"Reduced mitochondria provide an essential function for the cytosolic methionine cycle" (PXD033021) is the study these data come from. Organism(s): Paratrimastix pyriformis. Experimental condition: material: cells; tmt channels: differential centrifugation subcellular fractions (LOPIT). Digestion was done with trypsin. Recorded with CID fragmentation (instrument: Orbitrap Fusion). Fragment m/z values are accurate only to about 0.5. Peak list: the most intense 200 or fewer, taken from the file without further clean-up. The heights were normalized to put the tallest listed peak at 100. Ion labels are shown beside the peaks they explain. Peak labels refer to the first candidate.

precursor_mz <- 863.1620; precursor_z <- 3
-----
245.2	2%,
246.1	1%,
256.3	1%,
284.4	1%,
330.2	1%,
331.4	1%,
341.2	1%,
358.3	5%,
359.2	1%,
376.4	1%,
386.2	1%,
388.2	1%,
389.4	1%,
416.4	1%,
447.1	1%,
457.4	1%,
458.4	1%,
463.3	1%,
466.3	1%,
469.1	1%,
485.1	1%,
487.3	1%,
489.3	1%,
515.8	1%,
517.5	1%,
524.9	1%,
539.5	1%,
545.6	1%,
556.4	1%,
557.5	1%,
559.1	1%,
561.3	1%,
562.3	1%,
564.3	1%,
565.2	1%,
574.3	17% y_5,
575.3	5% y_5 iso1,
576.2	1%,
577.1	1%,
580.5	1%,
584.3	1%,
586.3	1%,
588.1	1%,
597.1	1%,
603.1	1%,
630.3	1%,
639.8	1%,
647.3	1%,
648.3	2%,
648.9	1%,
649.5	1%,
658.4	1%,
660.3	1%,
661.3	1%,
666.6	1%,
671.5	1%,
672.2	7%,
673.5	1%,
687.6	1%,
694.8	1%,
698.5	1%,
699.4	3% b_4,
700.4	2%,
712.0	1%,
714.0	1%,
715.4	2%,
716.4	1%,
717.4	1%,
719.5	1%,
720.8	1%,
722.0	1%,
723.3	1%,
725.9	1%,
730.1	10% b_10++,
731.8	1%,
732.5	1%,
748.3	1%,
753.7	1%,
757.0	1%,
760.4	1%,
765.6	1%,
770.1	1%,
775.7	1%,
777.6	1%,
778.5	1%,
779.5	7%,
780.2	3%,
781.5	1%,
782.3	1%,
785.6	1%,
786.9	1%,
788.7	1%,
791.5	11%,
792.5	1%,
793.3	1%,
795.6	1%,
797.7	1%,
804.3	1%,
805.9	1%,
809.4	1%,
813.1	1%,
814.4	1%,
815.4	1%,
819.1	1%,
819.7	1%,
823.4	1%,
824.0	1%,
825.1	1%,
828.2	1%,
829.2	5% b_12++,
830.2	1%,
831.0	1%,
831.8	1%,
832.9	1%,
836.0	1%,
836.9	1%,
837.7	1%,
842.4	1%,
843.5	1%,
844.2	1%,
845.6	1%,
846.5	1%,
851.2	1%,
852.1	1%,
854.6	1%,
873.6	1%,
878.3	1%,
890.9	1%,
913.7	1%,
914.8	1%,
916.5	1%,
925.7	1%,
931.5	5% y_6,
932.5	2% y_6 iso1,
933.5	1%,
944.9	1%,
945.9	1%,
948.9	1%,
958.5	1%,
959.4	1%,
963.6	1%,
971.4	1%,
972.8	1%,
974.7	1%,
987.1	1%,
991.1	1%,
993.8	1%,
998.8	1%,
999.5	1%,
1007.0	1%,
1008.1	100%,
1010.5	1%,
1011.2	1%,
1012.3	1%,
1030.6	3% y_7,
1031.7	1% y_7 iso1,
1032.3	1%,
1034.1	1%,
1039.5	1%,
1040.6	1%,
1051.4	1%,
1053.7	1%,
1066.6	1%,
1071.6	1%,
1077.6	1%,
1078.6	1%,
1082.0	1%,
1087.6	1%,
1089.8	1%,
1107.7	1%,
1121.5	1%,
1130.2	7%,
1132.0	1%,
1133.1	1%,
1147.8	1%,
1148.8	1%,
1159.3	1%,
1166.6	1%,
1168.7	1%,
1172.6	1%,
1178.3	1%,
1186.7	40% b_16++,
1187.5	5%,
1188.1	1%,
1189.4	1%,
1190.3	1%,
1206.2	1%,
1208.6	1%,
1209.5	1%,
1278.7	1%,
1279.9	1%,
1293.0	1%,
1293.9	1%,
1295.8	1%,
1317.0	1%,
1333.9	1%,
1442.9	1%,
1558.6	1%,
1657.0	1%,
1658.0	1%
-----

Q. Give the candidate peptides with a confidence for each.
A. [TMT6plex]-WAVLPENQQYVVK[TMT6plex]PFIPT, probability 0.99

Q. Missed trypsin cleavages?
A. No missed sites.

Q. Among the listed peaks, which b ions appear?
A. b4, b10, b12 and b16.

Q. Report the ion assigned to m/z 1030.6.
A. The peak at m/z 1030.6 comes from y_7, that is, the last 7 residues (VKPFIPT), charge 1+.

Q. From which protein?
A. Vesicle-fusing ATPase (PAPYR_9960, A0ABQ8UCR1), residues 514 to 531.